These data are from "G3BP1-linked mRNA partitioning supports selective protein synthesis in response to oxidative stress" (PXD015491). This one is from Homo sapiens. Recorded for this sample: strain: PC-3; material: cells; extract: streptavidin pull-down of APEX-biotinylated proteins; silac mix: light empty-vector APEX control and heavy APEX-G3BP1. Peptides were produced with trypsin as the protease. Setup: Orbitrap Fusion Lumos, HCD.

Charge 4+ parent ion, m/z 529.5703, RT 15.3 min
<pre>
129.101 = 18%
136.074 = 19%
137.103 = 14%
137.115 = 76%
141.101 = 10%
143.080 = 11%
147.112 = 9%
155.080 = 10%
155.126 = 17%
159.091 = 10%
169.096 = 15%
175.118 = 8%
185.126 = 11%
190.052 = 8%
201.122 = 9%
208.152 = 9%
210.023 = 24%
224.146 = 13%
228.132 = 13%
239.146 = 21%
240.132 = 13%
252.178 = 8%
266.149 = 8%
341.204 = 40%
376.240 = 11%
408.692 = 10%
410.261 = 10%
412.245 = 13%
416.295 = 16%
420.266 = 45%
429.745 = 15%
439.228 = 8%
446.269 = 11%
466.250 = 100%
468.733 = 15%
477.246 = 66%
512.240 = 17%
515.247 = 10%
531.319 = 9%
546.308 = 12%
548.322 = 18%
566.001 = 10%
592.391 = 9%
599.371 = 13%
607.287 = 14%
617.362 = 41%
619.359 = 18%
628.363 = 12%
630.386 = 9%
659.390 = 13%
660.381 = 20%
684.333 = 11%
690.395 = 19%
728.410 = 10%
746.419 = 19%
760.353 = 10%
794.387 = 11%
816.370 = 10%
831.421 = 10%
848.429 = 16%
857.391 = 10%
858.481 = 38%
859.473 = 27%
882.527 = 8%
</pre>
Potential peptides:
1. K[Label:13C(6)15N(2)]PAGPSISK[Label:13C(6)15N(2)]PAAK[Label:13C(6)15N(2)]PAAAGAPPAK[Label:13C(6)15N(2)]: very high
Calculated mass: 2114.2518 Da; Precursor mass error: +0.2 ppm; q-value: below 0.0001; Taxon: Homo sapiens; Precursor neutral mass: 2114.252 Da
Peak labels:
137.115 → y1-18
420.266 → y4
617.362 → y14(2+)
858.481 → y10
660.381 → y22(3+)
690.395 → y8
746.419 → b8
548.322 → y6
619.359 → y7
155.126 → y1
429.745 → y10(2+)
659.390 → b7
240.132 → internal PAA
546.308 → b6
376.240 → internal K[Label:13C(6)15N(2)]PAA
566.001 → b19(3+)
728.410 → b8-18
208.152 → y2-18
266.149 → y6-17(2+)
882.527 → b9
439.228 → internal PAAAGA